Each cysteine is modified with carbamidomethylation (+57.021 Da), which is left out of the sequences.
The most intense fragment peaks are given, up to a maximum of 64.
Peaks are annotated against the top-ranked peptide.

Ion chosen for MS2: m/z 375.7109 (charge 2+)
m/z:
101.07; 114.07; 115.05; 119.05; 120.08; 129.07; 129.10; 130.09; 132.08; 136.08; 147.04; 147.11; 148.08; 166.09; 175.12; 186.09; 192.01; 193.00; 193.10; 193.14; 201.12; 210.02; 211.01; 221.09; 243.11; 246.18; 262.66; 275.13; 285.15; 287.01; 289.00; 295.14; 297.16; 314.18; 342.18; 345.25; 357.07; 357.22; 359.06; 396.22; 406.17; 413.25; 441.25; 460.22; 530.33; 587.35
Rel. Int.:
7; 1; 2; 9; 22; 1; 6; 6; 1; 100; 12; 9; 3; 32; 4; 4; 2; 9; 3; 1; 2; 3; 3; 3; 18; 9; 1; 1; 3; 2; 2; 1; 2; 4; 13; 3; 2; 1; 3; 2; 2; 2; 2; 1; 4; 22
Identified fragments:
147.11  y1+
246.18  y2+
345.25  y3+
530.33  y5+
587.35  y6+
221.09  b2+
406.17  b4+
129.10  y1-H2O+
130.09  y1-NH3+
193.10  a2+
115.05  GG internal
186.09  GQ internal
243.11  GGQ internal
285.15  GQV internal
342.18  GGQV internal
101.07  immonium Q
136.08  immonium Y
First choice: YGGQVVK
Estimated confidence: 0.98
Modified residues: none
Elemental formula: C34H55N9O10
Matched intensity: 62%
Backbone bonds with an ion: 5 of 6
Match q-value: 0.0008
Observed mass: 749.407 Da
Order taken from the database: G3-Q4

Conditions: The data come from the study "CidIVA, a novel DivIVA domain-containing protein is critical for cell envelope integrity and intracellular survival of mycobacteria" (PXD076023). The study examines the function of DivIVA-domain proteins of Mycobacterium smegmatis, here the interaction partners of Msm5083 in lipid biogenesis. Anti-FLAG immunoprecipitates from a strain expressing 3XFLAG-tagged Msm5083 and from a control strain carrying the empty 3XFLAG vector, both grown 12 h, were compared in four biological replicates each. Conditions of this sample: organism: Mycobacterium smegmatis; material: cell lysate immunoprecipitate; treatment: anti-FLAG pull-down; time: 12 h growth. Protein digestion was performed with trypsin. Acquisition details: instrument orbitrap, fragmentation HCD.